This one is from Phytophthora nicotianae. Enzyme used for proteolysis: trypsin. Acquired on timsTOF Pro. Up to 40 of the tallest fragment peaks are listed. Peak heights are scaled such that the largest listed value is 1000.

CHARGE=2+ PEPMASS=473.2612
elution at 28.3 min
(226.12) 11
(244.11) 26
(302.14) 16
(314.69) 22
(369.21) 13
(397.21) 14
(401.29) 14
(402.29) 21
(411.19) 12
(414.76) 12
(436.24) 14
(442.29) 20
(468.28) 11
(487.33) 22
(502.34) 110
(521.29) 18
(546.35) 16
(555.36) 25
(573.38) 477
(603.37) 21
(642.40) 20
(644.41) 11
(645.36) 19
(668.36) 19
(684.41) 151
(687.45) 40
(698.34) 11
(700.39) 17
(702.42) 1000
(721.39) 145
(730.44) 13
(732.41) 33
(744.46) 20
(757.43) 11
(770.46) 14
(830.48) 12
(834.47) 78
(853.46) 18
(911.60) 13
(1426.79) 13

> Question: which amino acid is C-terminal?
Arginine, R.

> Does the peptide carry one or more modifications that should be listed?
No, there is none to report.

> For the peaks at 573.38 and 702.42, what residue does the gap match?
With a residue mass of 129.04, glutamate (E) matches the gap of 129.04.

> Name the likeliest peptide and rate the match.
GWEATLLR - high

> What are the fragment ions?
y3: 401.29
y4: 502.34
y5: 573.38
y6: 702.42
b2: 244.11
y5-H2O: 555.36
y6-H2O: 684.41
y7-NH3++: 436.24

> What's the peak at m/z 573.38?
The peak at m/z 573.38 comes from y5, that is, the last 5 residues (ATLLR), charge 1+.

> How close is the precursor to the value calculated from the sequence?
The calculated m/z equals 473.2613; accordingly, the error equals -0.1 ppm.